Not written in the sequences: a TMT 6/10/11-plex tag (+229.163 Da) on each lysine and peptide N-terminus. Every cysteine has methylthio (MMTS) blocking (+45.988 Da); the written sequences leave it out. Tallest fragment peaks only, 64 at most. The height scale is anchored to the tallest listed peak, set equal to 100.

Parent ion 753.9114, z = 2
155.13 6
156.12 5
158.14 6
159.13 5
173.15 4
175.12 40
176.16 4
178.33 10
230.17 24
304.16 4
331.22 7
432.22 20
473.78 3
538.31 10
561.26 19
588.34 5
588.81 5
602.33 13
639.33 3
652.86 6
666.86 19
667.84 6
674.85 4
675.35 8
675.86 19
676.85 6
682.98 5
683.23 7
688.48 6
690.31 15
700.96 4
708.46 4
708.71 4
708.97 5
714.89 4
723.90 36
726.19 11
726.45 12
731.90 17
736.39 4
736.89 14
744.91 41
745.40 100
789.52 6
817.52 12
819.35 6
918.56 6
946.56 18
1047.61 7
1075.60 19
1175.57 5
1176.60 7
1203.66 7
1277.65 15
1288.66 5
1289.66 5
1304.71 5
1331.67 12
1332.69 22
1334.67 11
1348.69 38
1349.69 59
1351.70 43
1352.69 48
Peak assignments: [(175.12, "y1"), (304.16, "y2"), (432.22, "y3"), (561.26, "y4"), (690.31, "y5"), (819.35, "y6"), (1176.60, "y7"), (588.81, "y7^2"), (331.22, "b1"), (688.48, "b2"), (817.52, "b3"), (946.56, "b4"), (473.78, "b4^2"), (1075.60, "b5"), (538.31, "b5^2"), (1203.66, "b6"), (602.33, "b6^2"), (666.86, "b7^2"), (789.52, "a3"), (918.56, "a4"), (1047.61, "a5"), (744.91, "precursor-H2O^2"), (745.40, "precursor-NH3^2"), (230.17, "tag ion")]
Potential peptides:
1) TKEEEQQ(deam)R (99%)
PTMs: deamidation on Q7
Molecular formula: C57[13C]8H109N15[15N]2O23
Mass error: -0.6 ppm
Cleavages seen: 7 of 7
Measured neutral mass: 1505.808 Da

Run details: The sample derives from Mus musculus. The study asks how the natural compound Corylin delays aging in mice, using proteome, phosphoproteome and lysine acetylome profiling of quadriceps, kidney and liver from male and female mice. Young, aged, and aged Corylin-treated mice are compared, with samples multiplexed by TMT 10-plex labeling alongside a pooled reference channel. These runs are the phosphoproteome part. Sample details: strain: C57BL/6J; material: quadriceps muscle; extract: TiO2 phosphopeptide enrichment (acetyl-lysine flow-through); sex: male; mixed groups: young, aged, aged + Corylin, pooled reference. Proteolysis: trypsin. Data acquired on Orbitrap Fusion Lumos.